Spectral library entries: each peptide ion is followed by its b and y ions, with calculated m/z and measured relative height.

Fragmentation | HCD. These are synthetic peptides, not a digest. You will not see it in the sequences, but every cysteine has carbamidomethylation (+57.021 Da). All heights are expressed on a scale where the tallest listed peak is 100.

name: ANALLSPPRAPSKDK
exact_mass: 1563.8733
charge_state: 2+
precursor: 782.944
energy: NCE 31
mz_values: [147.113, 186.087, 257.124, 262.140, 370.208, 498.285, 570.325, 654.885, 690.404, 995.563, 1082.595, 1195.679]
intensity_values: [12, 24, 67, 15, 30, 18, 16, 12, 12, 100, 70, 50]
annotation: ["y1", "b2", "b3", "y2", "b4", "y9 2+", "b6", "y12 2+", "y13 2+", "y9", "y10", "y11"]

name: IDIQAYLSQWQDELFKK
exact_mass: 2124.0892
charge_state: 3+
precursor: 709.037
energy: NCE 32
mz_values: [147.113, 229.118, 275.208, 342.202, 422.276, 470.261, 535.360, 541.298, 547.287, 611.317, 654.833, 664.403, 704.361, 711.375, 779.430, 792.906, 828.425, 892.454, 907.488, 948.996, 989.999, 1006.510, 1093.568, 1221.626, 1308.658, 1421.742, 1584.806, 1655.843]
intensity_values: [18, 100, 26, 19, 22, 6, 14, 10, 6, 6, 34, 19, 12, 28, 25, 41, 82, 37, 25, 23, 1, 28, 40, 13, 40, 14, 7, 4]
annotation: ["y1", "b2", "y2", "b3", "y3", "b4", "y4", "b5", "y8 2+", "y9 2+", "y10 2+", "y5", "b6", "y11 2+", "y6", "y12 2+", "y13 2+", "y14 2+", "y7", "y15 2+", "b16 2+", "y16 2+", "y8", "y9", "y10", "y11", "y12", "y13"]

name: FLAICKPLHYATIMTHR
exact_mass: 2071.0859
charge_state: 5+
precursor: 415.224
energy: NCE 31
mz_values: [156.593, 175.119, 207.116, 261.160, 272.637, 312.178, 332.197, 379.703, 413.226, 415.227, 496.753, 543.278, 544.266, 565.282, 621.824, 657.350, 670.351, 734.398, 758.398, 814.413, 829.435, 830.441, 992.498, 1129.557]
intensity_values: [7, 50, 16, 29, 8, 37, 15, 8, 92, 39, 7, 13, 100, 29, 4, 29, 22, 13, 46, 12, 39, 18, 34, 5]
annotation: ["y2 2+", "y1", "y3 2+", "b2", "y4 2+", "y2", "b3", "y6 2+", "y3", "b10 3+", "y8 2+", "y13 3+", "y4", "y9 2+", "y10 2+", "y5", "y11 2+", "y12 2+", "y6", "y13 2+", "y7", "b14 2+", "y8", "y9"]

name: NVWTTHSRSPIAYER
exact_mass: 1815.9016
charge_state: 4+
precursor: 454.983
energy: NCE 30
mz_values: [175.119, 214.119, 234.116, 269.635, 304.162, 374.703, 405.879, 439.562, 467.225, 473.244, 496.270, 535.262, 535.271, 538.262, 539.786, 602.293, 608.315, 640.331, 651.346, 658.839, 709.363, 748.399, 802.402, 835.431]
intensity_values: [27, 15, 6, 3, 23, 3, 25, 22, 58, 45, 7, 38, 38, 100, 50, 9, 55, 2, 10, 82, 94, 10, 7, 5]
annotation: ["y1", "b2", "y3 2+", "y4 2+", "y2", "y6 2+", "y10 3+", "y11 3+", "y3", "y12 3+", "y8 2+", "b9 2+", "y13 3+", "y4", "y9 2+", "b5", "y10 2+", "b11 2+", "y5", "y11 2+", "y12 2+", "y6", "y13 2+", "y7"]